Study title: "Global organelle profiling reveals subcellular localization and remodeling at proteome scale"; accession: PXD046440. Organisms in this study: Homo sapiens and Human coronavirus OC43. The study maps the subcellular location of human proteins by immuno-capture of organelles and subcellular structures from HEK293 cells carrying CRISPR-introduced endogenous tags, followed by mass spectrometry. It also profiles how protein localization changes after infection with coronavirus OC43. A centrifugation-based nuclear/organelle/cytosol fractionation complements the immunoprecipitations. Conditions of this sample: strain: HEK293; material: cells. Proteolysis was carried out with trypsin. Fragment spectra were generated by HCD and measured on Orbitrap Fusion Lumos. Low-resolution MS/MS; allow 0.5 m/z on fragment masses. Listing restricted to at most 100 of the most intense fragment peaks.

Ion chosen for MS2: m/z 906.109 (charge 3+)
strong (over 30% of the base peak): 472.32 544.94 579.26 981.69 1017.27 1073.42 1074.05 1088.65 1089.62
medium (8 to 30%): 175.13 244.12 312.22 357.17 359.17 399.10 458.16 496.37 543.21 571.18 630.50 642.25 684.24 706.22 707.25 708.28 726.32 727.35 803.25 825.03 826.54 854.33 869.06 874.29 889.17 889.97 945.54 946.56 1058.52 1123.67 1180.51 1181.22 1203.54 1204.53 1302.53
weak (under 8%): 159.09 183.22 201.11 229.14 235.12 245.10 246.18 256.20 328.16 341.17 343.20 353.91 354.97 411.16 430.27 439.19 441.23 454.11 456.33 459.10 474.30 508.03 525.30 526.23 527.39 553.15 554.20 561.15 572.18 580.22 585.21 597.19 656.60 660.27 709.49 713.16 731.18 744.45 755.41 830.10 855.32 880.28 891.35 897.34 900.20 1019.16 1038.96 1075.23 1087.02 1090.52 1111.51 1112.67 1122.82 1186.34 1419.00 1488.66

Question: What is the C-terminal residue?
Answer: R, arginine.

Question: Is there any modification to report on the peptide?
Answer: Yes, the following: carbamidomethylation on C11.

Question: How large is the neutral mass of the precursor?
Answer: It comes to 2715.305 Da, via (m/z − 1.00728) × 3.

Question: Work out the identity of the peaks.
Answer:
| m/z | ion |
|---|---|
| 175.13 | y1 |
| 312.22 | y2 |
| 411.16 | y3 |
| 579.26 | y5 |
| 726.32 | y6 |
| 496.37 | y8 2+ |
| 1088.65 | y9 |
| 544.94 | y9 2+ |
| 1203.54 | y10 |
| 1488.66 | y13 |
| 825.03 | y14 2+ |
| 889.17 | y15 2+ |
| 981.69 | y17 2+ |
| 1017.27 | y18 2+ |
| 1073.42 | y19 2+ |
| 1180.51 | y21 2+ |
| 229.14 | b2 |
| 357.17 | b3 |
| 472.32 | b4 |
| 571.18 | b5 |
| 684.24 | b6 |
| 755.41 | b7 |
| 826.54 | b8 |
| 454.11 | b4-H2O |
| 553.15 | b5-H2O |
| 554.20 | b5-NH3 |
| 201.11 | a2 |
| 543.21 | a5 |
| 854.33 | y7 or b16-H2O 2+ |
| 1302.53 | y11 or y23 2+ |
| 572.18 | b5 isotope |
| 580.22 | y5 isotope |
| 727.35 | y6 isotope |
| 1089.62 | y9 isotope |
| 1204.53 | y10 isotope |

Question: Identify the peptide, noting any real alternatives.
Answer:
- LDQDVLAALEC[Carbamidomethyl]ADVDPHQFPAVHR - 99%

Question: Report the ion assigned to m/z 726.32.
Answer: That peak, m/z 726.32, is y6: the last 6 residues (FPAVHR), charge 1+.

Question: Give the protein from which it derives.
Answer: Ankyrin repeat and LEM domain-containing protein 2 (ANKLE2, Q86XL3, Homo sapiens), residues 834 to 857.